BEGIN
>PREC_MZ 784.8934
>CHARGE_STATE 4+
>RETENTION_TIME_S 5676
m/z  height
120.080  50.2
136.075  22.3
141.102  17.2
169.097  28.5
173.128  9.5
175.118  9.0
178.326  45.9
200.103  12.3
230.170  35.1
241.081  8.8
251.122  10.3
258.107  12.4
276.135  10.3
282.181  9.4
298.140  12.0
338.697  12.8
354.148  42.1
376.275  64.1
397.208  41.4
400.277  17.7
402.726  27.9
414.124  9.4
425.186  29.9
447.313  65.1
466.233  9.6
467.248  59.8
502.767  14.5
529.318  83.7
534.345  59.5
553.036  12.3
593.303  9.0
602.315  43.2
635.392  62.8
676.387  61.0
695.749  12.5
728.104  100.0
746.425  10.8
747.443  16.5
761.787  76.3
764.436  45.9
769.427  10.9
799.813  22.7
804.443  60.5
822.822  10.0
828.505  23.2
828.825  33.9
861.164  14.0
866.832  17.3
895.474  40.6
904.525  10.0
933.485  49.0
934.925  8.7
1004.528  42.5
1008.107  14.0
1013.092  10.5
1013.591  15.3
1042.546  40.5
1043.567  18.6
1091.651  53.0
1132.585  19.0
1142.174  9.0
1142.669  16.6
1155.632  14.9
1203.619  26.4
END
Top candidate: (+229.16)-AVEFQEAQAYADDNSLLFMETSAK(+229.16)
Confidence: 99%
Modified residues: a TMT 6/10/11-plex tag on the N-terminus and a TMT 6/10/11-plex tag on K24 | Calculated mass: 3135.5476 Da | Explained intensity: 49% | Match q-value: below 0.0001 | Protein match: Ras-related protein Rab-5C (RAB5C, P51148) | Position in protein: 143-166 | Neutral mass: 3135.544 Da | Order taken from the database: A1-V2, Y10-L16
Ion assignments: {"120.080": "imm. F", "136.075": "imm. Y", "200.103": "internal AQ", "230.170": "tag ion", "258.107": "internal QE", "276.135": "internal FQ", "376.275": "y1+", "400.277": "b2+", "447.313": "y2+", "529.318": "b3+", "534.345": "y3+", "635.392": "y4+", "676.387": "b4+", "746.425": "y5-H2O+", "764.436": "y5+", "804.443": "b5+", "895.474": "y6+", "933.485": "b6+", "1004.528": "b7+", "1042.546": "y7+", "1132.585": "b8+", "1155.632": "y8+", "1203.619": "b9+"}

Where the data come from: The origin of the sample is Homo sapiens. Experimental condition: material: cultured cells. The digesting enzyme was trypsin. Mass spectrometer Orbitrap Fusion Lumos, fragmentation HCD.